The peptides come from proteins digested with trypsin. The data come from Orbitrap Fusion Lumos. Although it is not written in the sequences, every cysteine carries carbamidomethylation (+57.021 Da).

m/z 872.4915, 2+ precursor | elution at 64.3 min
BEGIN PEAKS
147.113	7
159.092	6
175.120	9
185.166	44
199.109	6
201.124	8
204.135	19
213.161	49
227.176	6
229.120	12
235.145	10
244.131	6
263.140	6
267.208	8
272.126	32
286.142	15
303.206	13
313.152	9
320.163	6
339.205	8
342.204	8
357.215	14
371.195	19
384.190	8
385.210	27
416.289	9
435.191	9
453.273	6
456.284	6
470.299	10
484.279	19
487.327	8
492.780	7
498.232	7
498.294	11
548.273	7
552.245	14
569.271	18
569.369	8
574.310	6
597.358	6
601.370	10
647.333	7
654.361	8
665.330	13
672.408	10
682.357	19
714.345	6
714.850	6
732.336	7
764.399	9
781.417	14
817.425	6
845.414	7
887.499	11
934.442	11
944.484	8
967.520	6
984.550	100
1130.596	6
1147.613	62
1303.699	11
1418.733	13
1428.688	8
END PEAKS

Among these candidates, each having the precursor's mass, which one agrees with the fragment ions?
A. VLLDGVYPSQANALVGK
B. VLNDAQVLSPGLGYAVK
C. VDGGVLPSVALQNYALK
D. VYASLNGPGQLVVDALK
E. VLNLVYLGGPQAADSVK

Best fit: A
Looking at matched b and y ions, we get 17 for A, 2 for B, 2 for C, 2 for D and 2 for E.

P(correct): 99%
Annotated peaks: 147.113 y1, 185.166 a2, 201.124 internal LD-CO, 204.135 y2, 213.161 b2, 227.176 internal LL, 229.120 internal LD, 235.145 internal VY-CO, 263.140 internal VY, 272.126 internal DGV, 286.142 internal LDG, 303.206 y3, 313.152 internal PSQ, 320.163 internal GVY, 342.204 internal LLD, 384.190 internal PSQA, 385.210 internal LDGV, 416.289 y4, 435.191 internal DGVY, 470.299 y5-NH3, 487.327 y5, 492.780 y10(2+), 498.232 internal PSQAN, 498.294 b5, 569.271 internal PSQANA, 569.369 a6, 574.310 y11(2+), 597.358 b6, 601.370 y6, 672.408 y7, 887.499 y9, 967.520 y10-NH3, 984.550 y10, 1130.596 y11-NH3, 1147.613 y11, 1303.699 y13, 1418.733 y14